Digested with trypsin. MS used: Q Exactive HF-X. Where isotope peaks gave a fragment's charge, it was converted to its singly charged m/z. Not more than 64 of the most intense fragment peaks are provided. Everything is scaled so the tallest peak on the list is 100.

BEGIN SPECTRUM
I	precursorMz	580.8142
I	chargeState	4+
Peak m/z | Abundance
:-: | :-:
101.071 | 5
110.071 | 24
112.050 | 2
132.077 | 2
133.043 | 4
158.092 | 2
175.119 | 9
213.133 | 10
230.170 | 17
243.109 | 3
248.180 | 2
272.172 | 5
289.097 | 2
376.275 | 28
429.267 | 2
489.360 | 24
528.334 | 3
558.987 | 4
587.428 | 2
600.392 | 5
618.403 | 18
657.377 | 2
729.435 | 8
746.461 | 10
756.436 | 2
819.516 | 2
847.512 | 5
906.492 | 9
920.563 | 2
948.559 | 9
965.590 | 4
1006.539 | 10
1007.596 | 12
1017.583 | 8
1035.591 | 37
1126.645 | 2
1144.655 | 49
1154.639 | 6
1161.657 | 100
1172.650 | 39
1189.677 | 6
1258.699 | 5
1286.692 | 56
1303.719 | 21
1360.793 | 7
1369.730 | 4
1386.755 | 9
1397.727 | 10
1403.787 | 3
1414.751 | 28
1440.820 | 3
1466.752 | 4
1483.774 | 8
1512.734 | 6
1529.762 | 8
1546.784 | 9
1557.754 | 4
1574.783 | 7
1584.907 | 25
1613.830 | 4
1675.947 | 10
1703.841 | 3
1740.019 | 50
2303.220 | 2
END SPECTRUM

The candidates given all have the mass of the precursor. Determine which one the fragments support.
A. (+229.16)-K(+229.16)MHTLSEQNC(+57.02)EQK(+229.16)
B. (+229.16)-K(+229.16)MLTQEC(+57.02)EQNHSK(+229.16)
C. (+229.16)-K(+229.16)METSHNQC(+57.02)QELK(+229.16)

Best fit: C
Count the b and y ions that match: 2 for A, 2 for B and 13 for C.

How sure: 99%
Fragment assignments: 1286.69 is b7, 1144.66 is a6, 1172.65 is b6, 1035.59 is b5, 1414.75 is b8, 376.28 is y1, 110.07 is immonium H, 489.36 is y2, 618.40 is y3, 230.17 is cleaved tag, 1007.60 is a5, 746.46 is y4, 1397.73 is b8-NH3, 948.56 is b4, 1386.76 is a8, 906.49 is y5, 1546.78 is a9, 1017.58 is b5-H2O, 729.44 is y4-NH3, 1574.78 is b9, 1154.64 is b6-H2O, 847.51 is b3, 1258.70 is a7, 101.07 is immonium Q, 600.39 is y3-H2O, 1557.75 is b9-NH3, 133.04 is immonium C(cam), 243.11 is int(NQ), 289.10 is int(QC(+57.02)), 920.56 is a4, 587.43 is b1, 819.52 is a3